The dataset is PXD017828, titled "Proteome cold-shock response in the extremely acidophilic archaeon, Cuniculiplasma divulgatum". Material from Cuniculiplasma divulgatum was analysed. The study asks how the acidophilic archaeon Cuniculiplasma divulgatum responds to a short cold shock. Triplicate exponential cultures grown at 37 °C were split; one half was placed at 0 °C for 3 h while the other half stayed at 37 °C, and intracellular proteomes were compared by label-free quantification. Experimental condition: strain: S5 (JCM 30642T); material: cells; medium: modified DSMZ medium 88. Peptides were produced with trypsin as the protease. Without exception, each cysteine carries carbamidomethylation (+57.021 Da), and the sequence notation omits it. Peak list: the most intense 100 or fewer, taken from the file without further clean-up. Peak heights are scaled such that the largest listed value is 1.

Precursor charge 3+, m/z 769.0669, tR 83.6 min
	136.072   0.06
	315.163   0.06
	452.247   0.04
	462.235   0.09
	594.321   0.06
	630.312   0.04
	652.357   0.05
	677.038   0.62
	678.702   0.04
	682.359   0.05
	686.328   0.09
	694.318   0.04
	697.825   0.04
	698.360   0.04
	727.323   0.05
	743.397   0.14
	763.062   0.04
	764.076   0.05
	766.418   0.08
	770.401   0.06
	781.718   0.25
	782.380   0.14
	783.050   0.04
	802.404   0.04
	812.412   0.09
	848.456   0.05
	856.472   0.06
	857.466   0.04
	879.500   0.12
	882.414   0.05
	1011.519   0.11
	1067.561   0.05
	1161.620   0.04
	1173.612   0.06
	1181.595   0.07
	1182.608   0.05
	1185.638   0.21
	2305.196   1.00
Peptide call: KIDSFGISYLNGMLNSLGTFK (90%)
Mods: none
Elemental formula: C105H165N25O31S
Theoretical neutral mass: 2304.1824 Da
Precursor mass error: -1.5 ppm
Intensity explained: 43%
Bond coverage: 8 of 20
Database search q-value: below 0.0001
Organism: Cuniculiplasma divulgatum
Precursor neutral mass: 2304.179 Da
Order not shown by the fragments: K1-S8, G12-M13, S16-L17, G18-K21
Fragment matches:
- 452.247: y4+
- 630.312: b6-H2O+
- 652.357: y6+
- 743.397: b7-H2O+
- 763.062: p-H2O+++
- 766.418: y7+
- 848.456: b8+
- 879.500: y8+
- 1011.519: b9+
- 1067.561: y10+
- 1181.595: y11+
- 1182.608: y11+ iso1
- 2305.196: p+